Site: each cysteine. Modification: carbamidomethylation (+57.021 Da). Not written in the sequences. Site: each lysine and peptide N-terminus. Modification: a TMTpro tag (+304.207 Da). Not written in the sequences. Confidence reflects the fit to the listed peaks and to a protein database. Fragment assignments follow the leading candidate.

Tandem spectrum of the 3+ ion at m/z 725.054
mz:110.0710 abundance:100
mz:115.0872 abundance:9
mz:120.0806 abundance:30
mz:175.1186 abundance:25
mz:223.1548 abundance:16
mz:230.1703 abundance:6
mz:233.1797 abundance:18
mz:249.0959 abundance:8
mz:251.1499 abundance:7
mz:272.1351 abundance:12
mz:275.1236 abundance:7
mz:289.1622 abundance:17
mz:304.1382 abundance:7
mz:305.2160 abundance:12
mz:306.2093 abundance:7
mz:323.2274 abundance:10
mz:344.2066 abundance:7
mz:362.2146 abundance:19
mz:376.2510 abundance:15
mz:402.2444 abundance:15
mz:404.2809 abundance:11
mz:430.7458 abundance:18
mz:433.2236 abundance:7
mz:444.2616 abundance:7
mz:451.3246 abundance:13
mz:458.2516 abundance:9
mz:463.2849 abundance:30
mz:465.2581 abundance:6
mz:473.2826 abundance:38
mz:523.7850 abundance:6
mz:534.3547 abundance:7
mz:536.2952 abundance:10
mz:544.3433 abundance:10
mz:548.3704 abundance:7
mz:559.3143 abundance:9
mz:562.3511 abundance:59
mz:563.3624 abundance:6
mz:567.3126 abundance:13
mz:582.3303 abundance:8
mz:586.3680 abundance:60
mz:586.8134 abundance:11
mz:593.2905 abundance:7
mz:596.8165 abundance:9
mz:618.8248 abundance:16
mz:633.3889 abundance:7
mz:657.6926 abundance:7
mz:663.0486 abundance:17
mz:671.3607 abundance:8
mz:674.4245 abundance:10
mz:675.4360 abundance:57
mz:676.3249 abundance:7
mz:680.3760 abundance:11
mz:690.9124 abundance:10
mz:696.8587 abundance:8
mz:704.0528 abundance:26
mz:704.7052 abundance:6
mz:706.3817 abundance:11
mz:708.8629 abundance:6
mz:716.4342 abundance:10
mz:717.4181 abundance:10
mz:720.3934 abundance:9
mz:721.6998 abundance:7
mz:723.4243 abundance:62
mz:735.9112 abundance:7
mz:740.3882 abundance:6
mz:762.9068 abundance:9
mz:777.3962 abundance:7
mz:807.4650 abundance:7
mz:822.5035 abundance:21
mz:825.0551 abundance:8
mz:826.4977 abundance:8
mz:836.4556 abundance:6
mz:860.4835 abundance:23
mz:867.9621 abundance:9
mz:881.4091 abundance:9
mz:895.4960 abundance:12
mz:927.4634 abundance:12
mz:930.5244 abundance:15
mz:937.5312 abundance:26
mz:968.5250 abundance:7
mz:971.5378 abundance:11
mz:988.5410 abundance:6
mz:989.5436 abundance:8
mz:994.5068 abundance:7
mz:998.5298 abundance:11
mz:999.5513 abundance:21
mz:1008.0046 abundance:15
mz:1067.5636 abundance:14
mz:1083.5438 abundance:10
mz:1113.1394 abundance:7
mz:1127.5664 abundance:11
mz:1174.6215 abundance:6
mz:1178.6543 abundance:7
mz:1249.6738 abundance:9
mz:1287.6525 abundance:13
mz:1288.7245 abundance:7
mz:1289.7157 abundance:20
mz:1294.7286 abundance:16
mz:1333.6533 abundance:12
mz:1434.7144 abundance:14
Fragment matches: imm(H) at 110.0710 | imm(F) at 120.0806 | y1 at 175.1186 | int(HL-CO) at 223.1548 | int(HL) at 251.1499 | y2-NH3 at 272.1351 | int(HH) at 275.1236 | y2 at 289.1622 | tag ion at 305.2160 | y6^2 at 362.2146 | b1 at 376.2510 | y3 at 402.2444 | y7^2 at 430.7458 | b2 at 463.2849 | y4 at 473.2826 | a3 at 534.3547 | b3-H2O at 544.3433 | b3 at 562.3511 | y5 at 586.3680 | b4 at 675.4360 | y11^2 at 676.3249 | y6 at 723.4243 | b5 at 822.5035 | y7 at 860.4835 | b6 at 937.5312 | y8 at 988.5410 | y8 M+1 at 989.5436 | b9-CH4SO at 1249.6738 | y11-CH4SO at 1287.6525 | y11-H2O at 1333.6533 | y12-CH4SO at 1434.7144
Call: ASVLFDTM[Oxidation]QHHLALNR
Probability: 0.99
Modifications: oxidation on M8; Matched intensity: 53%; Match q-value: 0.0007; Source protein: Microtubule-associated protein 1B (MAP1B, P46821); Protein positions: 1834-1849; Measured neutral mass: 2172.140 Da

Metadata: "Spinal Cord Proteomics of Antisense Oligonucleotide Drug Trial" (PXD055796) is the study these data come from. Source organism: Homo sapiens. Urea lysis, LysC/trypsin digestion, HLB desalting, TMT labelling with a pooled internal standard per batch, high-pH reversed-phase offline fractionation, nano C18 180-min gradient, data-dependent HCD MS/MS on Orbitrap Astral. Proteins were digested with trypsin. Instrument = Orbitrap Astral; fragmentation = HCD.